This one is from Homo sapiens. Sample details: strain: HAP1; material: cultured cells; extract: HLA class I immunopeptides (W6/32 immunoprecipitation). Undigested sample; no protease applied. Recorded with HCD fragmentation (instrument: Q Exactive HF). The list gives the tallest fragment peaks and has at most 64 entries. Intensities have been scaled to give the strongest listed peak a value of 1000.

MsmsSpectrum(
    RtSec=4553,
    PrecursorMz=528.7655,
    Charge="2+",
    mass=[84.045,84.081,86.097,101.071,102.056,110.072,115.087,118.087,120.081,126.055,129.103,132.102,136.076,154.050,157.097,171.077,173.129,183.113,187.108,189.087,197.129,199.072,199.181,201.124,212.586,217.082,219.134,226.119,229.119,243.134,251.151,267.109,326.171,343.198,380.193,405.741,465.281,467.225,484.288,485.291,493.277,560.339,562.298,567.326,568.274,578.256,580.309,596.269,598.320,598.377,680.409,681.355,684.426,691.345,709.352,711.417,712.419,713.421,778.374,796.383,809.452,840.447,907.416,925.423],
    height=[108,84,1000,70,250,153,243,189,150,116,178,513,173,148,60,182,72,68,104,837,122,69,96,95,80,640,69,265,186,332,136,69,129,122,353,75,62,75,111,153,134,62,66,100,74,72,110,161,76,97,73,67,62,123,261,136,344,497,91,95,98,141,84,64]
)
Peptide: SELEHLSEL
Confidence: confident, 99%
Modified residues: none; Molecular formula: C45H73N11O18; Matched intensity: 57%; Backbone bonds with an ion: 6 of 8; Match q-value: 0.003; Protein match: Cilia- and flagella-associated protein 119 (CFAP119, A1A4V9); Position in protein: 16-24; Taxon: Homo sapiens; Order not fixed by the main ion series: S1-E2, L3-E4
Assigned peaks: Imm-E-H2O (84.045), Imm-L/I (86.097), Imm-E (102.056), Imm-H (110.072), y1 (132.102), LS-CO internal (173.129), LS-H2O internal (183.113), a2 (189.087), b2-H2O (199.072), LS internal (201.124), b2 (217.082), y2-H2O (243.134), HL internal (251.151), EH internal (267.109), LEH internal (380.193), EHLS internal (467.225), LEHL internal (493.277), a5 (568.274), b5-H2O (578.256), y5-H2O (580.309), b5 (596.269), y5 (598.320), a6 (681.355), b6-H2O (691.345), b6 (709.352), b7-H2O (778.374), b7 (796.383), y7 (840.447), b8-H2O (907.416), b8 (925.423)